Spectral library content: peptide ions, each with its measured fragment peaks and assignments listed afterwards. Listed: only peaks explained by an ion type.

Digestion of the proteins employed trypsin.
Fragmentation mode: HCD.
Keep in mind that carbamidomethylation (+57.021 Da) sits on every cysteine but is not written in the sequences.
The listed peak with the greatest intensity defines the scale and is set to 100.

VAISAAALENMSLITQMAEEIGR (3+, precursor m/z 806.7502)
> 143.1183, int 7 [a2]
> 171.1128, int 21 [b2]
> 175.1190, int 16 [y1]
> 201.1234, int 11 [internal IS]
> 230.1132, int 23 [internal TQ]
> 232.1405, int 41 [y2]
> 243.1338, int 5 [internal LE]
> 284.1984, int 6 [b3]
> 301.1514, int 11 [internal SAAA]
> 345.2237, int 22 [y3]
> 371.2314, int 6 [b4]
> 474.2701, int 27 [y4]
> 513.3013, int 12 [b6]
> 584.3455, int 23 [b7]
> 603.3093, int 31 [y5]
> 674.3469, int 88 [y6]
> 697.4270, int 14 [b8]
> 826.4727, int 15 [b9]
> 916.4319, int 16 [y8-17]
> 933.4449, int 47 [y8]
> 1034.4935, int 100 [y9]
> 1071.5509, int 10 [b11]
> 1140.5753, int 15 [b12-18]
> 1147.5884, int 44 [y10]
> 1260.6517, int 21 [y11]
> 1347.6893, int 20 [y12]
P(correct): 99%

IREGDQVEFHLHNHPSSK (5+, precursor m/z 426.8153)
> 147.1124, int 22 [y1]
> 209.6179, int 40 [y4^2]
> 234.1446, int 27 [y2]
> 251.1500, int 18 [internal HL]
> 253.1653, int 44 [b2-17]
> 270.1924, int 22 [b2]
> 285.1335, int 19 [internal FH]
> 286.1453, int 16 [b5^2]
> 321.1774, int 28 [y3]
> 352.8477, int 16 [y9^3]
> 396.1628, int 19 [internal EFH-18]
> 401.8723, int 25 [y10^3]
> 403.6973, int 21 [y7^2]
> 414.1743, int 17 [internal EFH]
> 418.2292, int 100 [y4]
> 444.8840, int 15 [y11^3]
> 456.2556, int 34 [b4]
> 458.1986, int 52 [internal REGD]
> 460.2419, int 20 [y8^2]
> 477.9112, int 15 [y12^3]
> 528.7686, int 31 [y9^2]
> 571.2824, int 94 [b5]
> 602.3030, int 29 [y10^2]
> 666.8244, int 29 [y11^2]
> 669.3323, int 18 [y6]
> 699.3417, int 49 [b6]
> 806.3876, int 26 [y7]
> 919.4774, int 15 [y8]
P(correct): 99%

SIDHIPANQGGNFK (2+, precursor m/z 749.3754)
> 147.1125, int 2 [y1]
> 173.1284, int 5 [a2]
> 223.1547, int 6 [internal HI-28]
> 225.0977, int 7 [internal DH-28]
> 251.1506, int 4 [internal HI]
> 253.0927, int 14 [internal DH]
> 294.1811, int 3 [y2]
> 366.1763, int 8 [internal IDH]
> 411.1985, int 2 [internal PANQ]
> 425.2133, int 26 [a4]
> 435.2000, int 3 [b4-18]
> 453.2083, int 54 [b4]
> 465.2461, int 3 [y4]
> 522.2664, int 8 [y5]
> 538.2976, int 19 [a5]
> 548.2850, int 4 [b5-18]
> 566.2922, int 27 [b5]
> 650.3265, int 3 [y6]
> 740.3687, int 1 [prec-18^2]
> 747.3462, int 1 [y7-17]
> 764.3613, int 6 [y7]
> 835.4082, int 3 [y8]
> 915.4319, int 11 [y9-17]
> 932.4562, int 100 [y9]
> 1045.5389, int 10 [y10]
> 1204.5605, int 1 [b12]
P(correct): 99%

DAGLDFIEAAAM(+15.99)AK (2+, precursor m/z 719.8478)
> 143.1175, int 20 [internal GL-28]
> 147.1123, int 24 [y1]
> 159.0760, int 25 [a2]
> 171.1124, int 25 [internal GL]
> 187.0714, int 51 [b2]
> 201.1232, int 21 [y2-17]
> 235.1077, int 16 [internal DF-28]
> 244.0924, int 100 [b3]
> 263.1024, int 36 [internal DF]
> 286.1392, int 37 [internal GLD]
> 329.1819, int 18 [a4]
> 357.1769, int 17 [b4]
> 365.1869, int 22 [y3]
> 376.1859, int 22 [internal LDF]
> 436.2224, int 27 [y4]
> 507.2602, int 26 [y5]
> 514.2994, int 17 [y6-64]
> 578.3007, int 38 [y6]
> 619.2764, int 17 [b6]
> 643.3416, int 48 [y7-64]
> 707.3371, int 72 [y7]
> 756.4269, int 32 [y8-64]
> 820.4277, int 55 [y8]
> 903.4881, int 19 [y9-64]
> 967.4975, int 32 [y9]
> 1018.5220, int 47 [y10-64]
> 1082.5178, int 42 [y10]
P(correct): 99%

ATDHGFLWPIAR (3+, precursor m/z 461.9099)
> 159.0916, int 59 [immonium W]
> 175.1192, int 14 [y1]
> 228.6495, int 18 [y4^2]
> 229.1300, int 3 [y2-17]
> 246.1557, int 13 [y2]
> 359.2395, int 19 [y3]
> 439.2677, int 4 [y4-17]
> 456.2925, int 100 [y4]
> 482.2009, int 9 [b5]
> 601.2754, int 11 [a6]
> 611.2596, int 3 [b6-18]
> 629.2689, int 26 [b6]
> 714.3566, int 8 [a7]
> 742.3520, int 27 [b7]
P(correct): 99%